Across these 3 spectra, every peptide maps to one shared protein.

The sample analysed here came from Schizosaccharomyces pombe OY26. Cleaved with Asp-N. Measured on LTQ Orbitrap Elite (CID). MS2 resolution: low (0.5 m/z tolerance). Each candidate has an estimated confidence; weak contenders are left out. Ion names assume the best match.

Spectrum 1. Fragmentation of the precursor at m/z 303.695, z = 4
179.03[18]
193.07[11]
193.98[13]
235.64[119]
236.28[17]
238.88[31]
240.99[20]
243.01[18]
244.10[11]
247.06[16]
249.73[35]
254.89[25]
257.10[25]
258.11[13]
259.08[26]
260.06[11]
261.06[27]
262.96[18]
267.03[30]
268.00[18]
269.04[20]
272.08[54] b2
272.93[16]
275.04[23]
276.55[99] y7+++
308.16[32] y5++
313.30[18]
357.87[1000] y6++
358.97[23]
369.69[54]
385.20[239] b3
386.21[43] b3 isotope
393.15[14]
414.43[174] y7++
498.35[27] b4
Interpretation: DRILVQRIKA
Estimated confidence: 0.99

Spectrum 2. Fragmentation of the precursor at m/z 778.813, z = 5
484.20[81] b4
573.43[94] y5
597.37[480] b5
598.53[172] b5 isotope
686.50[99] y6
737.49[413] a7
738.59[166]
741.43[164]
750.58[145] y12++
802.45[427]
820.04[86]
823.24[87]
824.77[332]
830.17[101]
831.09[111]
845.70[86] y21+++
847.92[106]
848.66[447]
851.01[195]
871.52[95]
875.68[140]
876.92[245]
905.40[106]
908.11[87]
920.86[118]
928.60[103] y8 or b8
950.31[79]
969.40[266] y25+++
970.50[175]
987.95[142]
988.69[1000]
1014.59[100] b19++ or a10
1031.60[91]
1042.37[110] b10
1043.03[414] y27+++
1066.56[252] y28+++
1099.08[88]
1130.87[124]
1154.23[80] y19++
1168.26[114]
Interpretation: DRVLLPAYGGSNIKVGEEEYSLYRDHELLAIIKE
Estimated confidence: 0.99

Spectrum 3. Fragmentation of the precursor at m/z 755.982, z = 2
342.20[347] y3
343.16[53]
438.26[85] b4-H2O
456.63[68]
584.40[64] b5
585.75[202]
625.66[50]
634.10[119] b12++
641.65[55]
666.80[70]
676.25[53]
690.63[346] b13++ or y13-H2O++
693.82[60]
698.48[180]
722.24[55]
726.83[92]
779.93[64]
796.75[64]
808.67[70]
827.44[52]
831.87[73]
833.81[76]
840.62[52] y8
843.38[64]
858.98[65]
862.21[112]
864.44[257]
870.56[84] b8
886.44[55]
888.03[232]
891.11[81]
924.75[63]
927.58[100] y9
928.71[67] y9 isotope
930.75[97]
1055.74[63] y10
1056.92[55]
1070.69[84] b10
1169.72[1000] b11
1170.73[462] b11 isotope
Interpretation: [+42.0106]-ATKLKSAKSIVPLL
Estimated confidence: 0.99

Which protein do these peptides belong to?
10 kDa heat shock protein, mitochondrial (hsp10, O59804).

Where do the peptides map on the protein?
ATKLKSAKSIVPLL (2-15), DRILVQRIKA (16-25), DRVLLPAYGGSNIKVGEEEYSLYRDHELLAIIKE (71-104).

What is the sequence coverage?
Sequence coverage: 58/104 residues, 56%.